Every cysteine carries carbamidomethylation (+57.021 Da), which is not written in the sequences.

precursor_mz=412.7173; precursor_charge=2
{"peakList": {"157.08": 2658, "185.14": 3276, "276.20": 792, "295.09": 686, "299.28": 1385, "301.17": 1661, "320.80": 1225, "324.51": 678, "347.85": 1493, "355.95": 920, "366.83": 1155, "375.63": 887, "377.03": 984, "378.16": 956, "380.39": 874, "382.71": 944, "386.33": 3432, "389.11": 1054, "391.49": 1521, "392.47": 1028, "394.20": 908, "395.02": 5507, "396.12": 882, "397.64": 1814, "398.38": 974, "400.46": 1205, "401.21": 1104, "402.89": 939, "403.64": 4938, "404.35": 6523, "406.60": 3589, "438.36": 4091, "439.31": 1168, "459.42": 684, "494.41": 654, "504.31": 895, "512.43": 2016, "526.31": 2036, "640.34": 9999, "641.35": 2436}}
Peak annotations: y(2) 276.20 | y(3) 439.31 | y(4) 526.31 | y(5) 640.34 | y(5)^2 320.80 | b(2) 185.14 | b(3) 299.28 | b(4) 386.33 | y(1)-H2O or a(2) 157.08 | precursor-H2O^2 403.64 | y(5) iso1 641.35
Sequence: AINSYTR - firm, 98%
Mods: none
Calculated mass: 823.4188 Da
Share of listed intensity explained: 42%
Bonds covered: 4 of 6
From protein: Acetyl-CoA acetyltransferase, mitochondrial (ACAT1, P24752)
Protein's organism: Homo sapiens
Termini: one end was not made by the enzyme
Stretches of unproven order: A1-I2, T6-R7

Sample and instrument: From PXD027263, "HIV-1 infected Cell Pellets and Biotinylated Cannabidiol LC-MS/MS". Origin (species): Homo sapiens. The sample: strain: U1 (HIV-1 infected promonocytic cell line); material: cell lysate, monocytes; treatment: D-biotin (control bait); extract: streptavidin pull-down, low salt wash (TNE50 + 0.1% NP40). The protease here was trypsin. Instrument used: Orbitrap Fusion. Fragmentation used: CID. MS2 resolution: low (0.5 m/z tolerance).